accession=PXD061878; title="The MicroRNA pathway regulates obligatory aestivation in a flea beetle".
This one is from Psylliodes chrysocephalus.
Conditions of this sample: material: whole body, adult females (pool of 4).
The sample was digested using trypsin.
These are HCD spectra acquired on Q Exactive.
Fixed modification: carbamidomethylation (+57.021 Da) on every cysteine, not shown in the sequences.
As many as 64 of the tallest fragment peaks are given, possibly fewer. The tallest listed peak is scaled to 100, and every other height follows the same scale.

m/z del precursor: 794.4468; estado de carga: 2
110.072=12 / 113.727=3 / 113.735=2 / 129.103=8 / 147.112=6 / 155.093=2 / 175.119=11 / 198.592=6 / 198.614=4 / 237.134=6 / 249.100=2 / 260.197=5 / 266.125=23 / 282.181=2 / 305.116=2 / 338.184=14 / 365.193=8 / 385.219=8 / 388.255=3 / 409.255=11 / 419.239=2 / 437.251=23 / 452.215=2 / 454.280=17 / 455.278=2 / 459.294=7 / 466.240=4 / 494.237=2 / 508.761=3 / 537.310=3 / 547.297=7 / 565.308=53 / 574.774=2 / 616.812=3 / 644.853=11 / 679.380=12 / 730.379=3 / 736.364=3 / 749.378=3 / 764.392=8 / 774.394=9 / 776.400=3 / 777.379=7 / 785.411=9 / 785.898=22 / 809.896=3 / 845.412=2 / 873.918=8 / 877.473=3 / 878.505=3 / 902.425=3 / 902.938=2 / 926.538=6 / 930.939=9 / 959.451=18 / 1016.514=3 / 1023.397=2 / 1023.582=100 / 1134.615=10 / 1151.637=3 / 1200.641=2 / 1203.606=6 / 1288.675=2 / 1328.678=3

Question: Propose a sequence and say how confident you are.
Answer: VTVHQPPEQIAQIK - very strong

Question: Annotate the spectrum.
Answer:
110.072 imm. H
129.103 y1-H2O+
147.112 y1+
237.134 int(VH)
260.197 y2+
266.125 int(HQ)
282.181 b3-H2O+
338.184 int(TVH)
365.193 int(VHQ)
388.255 y3+
409.255 a4+
419.239 b4-H2O+
437.251 b4+
452.215 int(QPPE)
459.294 y4+
466.240 int(TVHQ)
508.761 b9++
537.310 a5+
547.297 b5-H2O+
565.308 b5+
644.853 y11++
926.538 y8+
1016.514 b9+
1023.582 y9+
1134.615 y10-NH3+
1151.637 y10+
1200.641 b11+

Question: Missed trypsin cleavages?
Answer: No site was missed.

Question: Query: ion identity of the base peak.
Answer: Assignment for m/z 1023.582: y9+, i.e. the last 9 residues (PPEQIAQIK), charge 1+.